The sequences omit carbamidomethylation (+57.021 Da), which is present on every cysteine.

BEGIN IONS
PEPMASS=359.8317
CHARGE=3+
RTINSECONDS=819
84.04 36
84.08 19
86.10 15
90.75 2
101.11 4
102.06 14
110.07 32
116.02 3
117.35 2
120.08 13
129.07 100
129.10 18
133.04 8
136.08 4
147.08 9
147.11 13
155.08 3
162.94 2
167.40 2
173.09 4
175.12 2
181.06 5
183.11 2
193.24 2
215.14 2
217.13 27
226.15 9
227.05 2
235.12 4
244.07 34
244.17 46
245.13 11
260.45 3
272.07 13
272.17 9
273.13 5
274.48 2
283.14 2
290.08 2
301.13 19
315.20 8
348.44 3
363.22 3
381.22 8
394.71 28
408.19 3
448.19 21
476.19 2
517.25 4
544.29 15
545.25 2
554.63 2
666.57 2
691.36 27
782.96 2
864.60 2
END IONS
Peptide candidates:
- ECPFYHPK, 0.99
Modified residues: only the fixed ones | Elemental formula: C50H68N12O13S | Calculated mass: 1076.4750 Da | Share of listed intensity explained: 52% | Backbone bonds with an ion: 6 of 7 | Protein: Zinc finger CCCH domain-containing protein 14 (ZC3H14, Q6PJT7) | Protein positions: 692-699 | Precursor neutral mass: 1076.473 Da | Residues whose order the peaks leave open: E1-C2
Fragment ions: y2 = 244.17 | immonium E-H2O = 84.04 | immonium H = 110.07 | y6++ = 394.71 | y5 = 691.36 | internal FYH = 448.19 | immonium K-NH3 = 84.08 | y1-H2O = 129.10 | y4 = 544.29 | a1 = 102.06 | b2-H2O = 272.07 | y1 = 147.11 | immonium F = 120.08 | y2-H2O = 226.15 | immonium C(cam) = 133.04 | y3 = 381.22 | immonium Y = 136.08 | immonium K = 101.11 | internal PFY = 408.19 | internal PFYH = 545.25 | b2 = 290.08

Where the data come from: This one is from Homo sapiens. Sample conditions: run type: fraction series; strain: Hep3B; material: cells; health: hepatocellular carcinoma; method: Q Exactive, data-dependent LC-MS/MS; fraction: fraction 22. Fragmentation | HCD.